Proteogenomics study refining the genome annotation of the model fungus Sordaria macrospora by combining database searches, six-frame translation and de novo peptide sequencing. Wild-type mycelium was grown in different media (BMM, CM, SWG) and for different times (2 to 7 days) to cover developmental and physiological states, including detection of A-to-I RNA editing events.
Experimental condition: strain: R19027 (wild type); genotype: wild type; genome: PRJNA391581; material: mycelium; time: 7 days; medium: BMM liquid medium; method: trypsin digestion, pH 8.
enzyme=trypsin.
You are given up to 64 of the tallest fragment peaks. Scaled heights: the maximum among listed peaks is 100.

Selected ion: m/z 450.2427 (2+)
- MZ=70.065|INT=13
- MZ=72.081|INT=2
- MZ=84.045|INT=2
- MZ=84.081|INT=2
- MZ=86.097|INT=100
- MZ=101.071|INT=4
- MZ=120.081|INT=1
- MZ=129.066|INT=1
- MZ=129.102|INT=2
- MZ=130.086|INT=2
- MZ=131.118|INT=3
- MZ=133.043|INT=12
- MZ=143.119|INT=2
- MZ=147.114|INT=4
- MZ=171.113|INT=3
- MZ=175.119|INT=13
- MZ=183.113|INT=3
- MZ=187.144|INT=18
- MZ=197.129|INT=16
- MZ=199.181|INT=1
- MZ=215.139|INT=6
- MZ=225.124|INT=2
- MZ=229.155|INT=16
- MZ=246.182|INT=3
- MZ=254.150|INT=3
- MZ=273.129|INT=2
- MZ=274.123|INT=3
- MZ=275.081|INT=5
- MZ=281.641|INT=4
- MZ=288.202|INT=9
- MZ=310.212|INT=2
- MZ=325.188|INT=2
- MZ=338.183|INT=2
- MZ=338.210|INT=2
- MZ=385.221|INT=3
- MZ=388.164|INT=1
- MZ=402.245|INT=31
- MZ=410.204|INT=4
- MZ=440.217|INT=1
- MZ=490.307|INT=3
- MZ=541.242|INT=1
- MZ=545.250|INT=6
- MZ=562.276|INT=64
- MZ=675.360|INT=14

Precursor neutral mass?
In daltons, 898.471, from (m/z − 1.00728) × 2.

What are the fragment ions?
175.119: y1+ +R, 288.202: y2+ +L, 402.245: y3+ +N, 562.276: y4+ +C[Carbamidomethyl], 281.641: y4++, 675.360: y5+ +L, 338.183: y5++, 225.124: b2+ +[Gln->pyro-Glu]-QL, 338.210: b3+ +L, 385.221: y3-NH3+, 545.250: y4-NH3+, 273.129: y4-NH3++, 84.045: a1+, 197.129: a2+, 310.212: a3+, 274.123: int(LC[Carbamidomethyl]), 275.081: int(C[Carbamidomethyl]N), 388.164: int(LC[Carbamidomethyl]N), 86.097: imm(L/I), 101.071: imm(Q), 133.043: imm(C(cam))

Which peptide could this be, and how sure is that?
[Gln->pyro-Glu]-QLLC[Carbamidomethyl]NLR
Confidence: 0.99